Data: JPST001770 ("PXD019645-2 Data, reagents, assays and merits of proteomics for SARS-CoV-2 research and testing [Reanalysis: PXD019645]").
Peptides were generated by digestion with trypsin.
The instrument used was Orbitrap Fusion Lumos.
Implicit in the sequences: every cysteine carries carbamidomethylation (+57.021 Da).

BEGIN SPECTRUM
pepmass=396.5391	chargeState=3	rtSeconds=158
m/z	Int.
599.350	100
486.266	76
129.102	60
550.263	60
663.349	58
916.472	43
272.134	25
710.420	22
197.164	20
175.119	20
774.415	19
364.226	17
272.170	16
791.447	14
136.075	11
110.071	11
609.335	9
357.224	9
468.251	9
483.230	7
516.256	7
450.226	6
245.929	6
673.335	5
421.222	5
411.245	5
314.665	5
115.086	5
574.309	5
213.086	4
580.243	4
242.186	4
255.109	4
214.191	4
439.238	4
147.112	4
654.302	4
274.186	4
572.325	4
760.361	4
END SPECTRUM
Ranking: {"RDPNNYRPR": "very high, 99%"}
Modified residues: none
Molecular formula: C49H78N20O15
Precursor error: -0.1 ppm
Matched intensity: 22%
Bond coverage: 5 of 8
Observed mass: 1186.595 Da
Residues the ladder does not order: P3-N4, N5-R7
Fragment annotation: y1 = 175.119, y2 = 272.170, y7 = 916.472, y8^2+ = 516.256, b2 = 272.134, b4 = 483.230, y3-NH3 = 411.245, y4-NH3 = 574.309, y7-NH3^2+ = 450.226, b2-NH3 = 255.109, b5-NH3 = 580.243, Imm-Y = 136.075